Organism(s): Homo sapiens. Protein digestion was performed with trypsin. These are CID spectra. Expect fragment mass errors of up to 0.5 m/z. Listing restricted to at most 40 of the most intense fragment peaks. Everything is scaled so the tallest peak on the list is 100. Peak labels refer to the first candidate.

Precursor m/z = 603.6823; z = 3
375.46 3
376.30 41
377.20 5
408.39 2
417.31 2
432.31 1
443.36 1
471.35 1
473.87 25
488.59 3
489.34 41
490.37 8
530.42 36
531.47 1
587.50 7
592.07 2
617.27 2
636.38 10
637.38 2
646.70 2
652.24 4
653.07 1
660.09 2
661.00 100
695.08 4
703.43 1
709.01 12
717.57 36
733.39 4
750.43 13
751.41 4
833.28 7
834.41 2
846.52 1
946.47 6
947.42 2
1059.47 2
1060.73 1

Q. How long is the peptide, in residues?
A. Number of residues: 12.

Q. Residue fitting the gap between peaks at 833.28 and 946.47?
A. Observed difference: 113.19. Matching residue: leucine or isoleucine (L/I). Residue mass: 113.08.

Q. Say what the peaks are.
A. 376.30 -> y1 +K[TMT6plex] | 489.34 -> y2 +I | 636.38 -> y3 +F | 750.43 -> y4 +N | 617.27 -> b4 | 833.28 -> b6 +SE | 417.31 -> b6 2+ | 946.47 -> b7 +L | 473.87 -> b7 2+ | 530.42 -> b8 2+ +L | 587.50 -> b9 2+ +N | 661.00 -> b10 2+ +F | 717.57 -> b11 2+ +I | 733.39 -> y4-NH3 | 377.20 -> y1 M+1 | 490.37 -> y2 M+1 | 637.38 -> y3 M+1 | 751.41 -> y4 M+1 | 834.41 -> b6 M+1 | 947.42 -> b7 M+1

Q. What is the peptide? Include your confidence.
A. [TMT6plex]-MANASELLNFIK[TMT6plex]
Certainty: 99%
Alternatives: none

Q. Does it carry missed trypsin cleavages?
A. No, none.

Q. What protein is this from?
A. Afadin (AFDN, P55196), residues 692 to 703.

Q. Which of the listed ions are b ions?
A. b4, b6, b7, b8, b9, b10 and b11.

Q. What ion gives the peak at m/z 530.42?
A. mz=530.42; ion=b8 2+; description=the first 8 residues (MANASELL), charge 2+